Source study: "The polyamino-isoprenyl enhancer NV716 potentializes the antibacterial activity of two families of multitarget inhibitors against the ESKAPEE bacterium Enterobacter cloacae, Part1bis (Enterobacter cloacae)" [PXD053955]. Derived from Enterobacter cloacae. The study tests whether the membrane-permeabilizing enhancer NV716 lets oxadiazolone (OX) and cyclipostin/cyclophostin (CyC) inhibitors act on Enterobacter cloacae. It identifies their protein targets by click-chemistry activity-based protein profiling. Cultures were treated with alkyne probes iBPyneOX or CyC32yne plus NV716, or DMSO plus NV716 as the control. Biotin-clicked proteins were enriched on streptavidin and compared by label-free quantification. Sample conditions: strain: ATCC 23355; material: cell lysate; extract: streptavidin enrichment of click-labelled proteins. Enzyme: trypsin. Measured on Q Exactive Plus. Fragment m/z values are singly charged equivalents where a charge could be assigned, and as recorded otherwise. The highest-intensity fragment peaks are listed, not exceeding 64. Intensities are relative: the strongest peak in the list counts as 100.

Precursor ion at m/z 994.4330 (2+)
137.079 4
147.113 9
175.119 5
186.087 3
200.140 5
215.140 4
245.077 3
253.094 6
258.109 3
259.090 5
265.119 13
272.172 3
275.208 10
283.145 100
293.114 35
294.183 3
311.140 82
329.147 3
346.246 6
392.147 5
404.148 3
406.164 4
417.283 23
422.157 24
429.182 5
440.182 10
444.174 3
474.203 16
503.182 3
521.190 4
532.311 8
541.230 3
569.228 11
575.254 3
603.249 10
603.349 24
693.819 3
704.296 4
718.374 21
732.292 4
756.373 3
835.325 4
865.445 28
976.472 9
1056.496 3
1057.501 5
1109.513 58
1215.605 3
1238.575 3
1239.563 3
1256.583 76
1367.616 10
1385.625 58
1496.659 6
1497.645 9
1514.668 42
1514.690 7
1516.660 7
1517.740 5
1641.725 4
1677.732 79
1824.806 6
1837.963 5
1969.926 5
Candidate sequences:
1. YFYEEFDEFDADAAKK 0.99
Modifications: none
Chemical formula: C93H122N18O31
Monoisotopic mass: 1986.8523 Da
Intensity explained: 89%
Bond coverage: 14 of 15
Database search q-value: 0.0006
Annotation:
147.113,y1
275.208,y2
346.246,y3
417.283,y4
532.311,y5
603.349,y6
718.374,y7
865.445,y8
1109.513,y10
1256.583,y11
1385.625,y12
1514.668,y13
1677.732,y14
1824.806,y15
311.140,b2
474.203,b3
603.249,b4
732.292,b5
976.472,y9-H2O
1238.575,y11-H2O
1239.563,y11-NH3
1367.616,y12-H2O
1496.659,y13-H2O
1497.645,y13-NH3
283.145,a2
575.254,a4
704.296,a5
200.140,internal AK
245.077,internal DE
258.109,internal ADA
265.119,internal YE-CO
293.114,internal YE
329.147,internal ADAA
392.147,internal EFD
404.148,internal YEE-H2O
406.164,internal EEF
422.157,internal YEE
440.182,internal FYE
521.190,internal EEFD
569.228,internal FYEE